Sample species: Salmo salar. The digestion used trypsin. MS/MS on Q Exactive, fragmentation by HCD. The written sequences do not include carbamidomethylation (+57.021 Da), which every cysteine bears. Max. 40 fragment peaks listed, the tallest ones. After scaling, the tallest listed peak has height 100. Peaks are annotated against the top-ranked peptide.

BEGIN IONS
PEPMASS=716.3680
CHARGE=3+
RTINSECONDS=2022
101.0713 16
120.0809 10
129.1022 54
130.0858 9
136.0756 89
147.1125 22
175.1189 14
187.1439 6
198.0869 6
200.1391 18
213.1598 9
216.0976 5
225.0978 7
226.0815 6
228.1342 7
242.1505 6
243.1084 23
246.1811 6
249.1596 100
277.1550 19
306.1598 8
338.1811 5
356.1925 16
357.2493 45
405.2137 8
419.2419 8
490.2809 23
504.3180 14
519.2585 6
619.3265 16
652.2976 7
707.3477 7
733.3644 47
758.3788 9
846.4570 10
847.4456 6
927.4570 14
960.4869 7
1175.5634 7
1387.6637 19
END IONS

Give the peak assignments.
249.1596 = a2, 136.0756 = immonium Y, 733.3644 = y6, 243.1084 = int QN, 490.2809 = y4, 277.1550 = b2, 1387.6637 = y13, 200.1391 = int NI-CO, 101.0713 = immonium Q, 619.3265 = y5, 356.1925 = int IQN, 927.4570 = y17-NH3^2, 175.1189 = y1, 846.4570 = y7, 758.3788 = y14^2, 306.1598 = y2, 419.2419 = y3, 405.2137 = b3, 228.1342 = int NI, 960.4869 = y8, 1175.5634 = y11, 198.0869 = int TN-H2O, 242.1505 = int IQ, 519.2585 = b4, 216.0976 = int TN

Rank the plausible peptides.
YIQNIKPN(deam)GGTNINEALMR
Assignment confidence: 0.90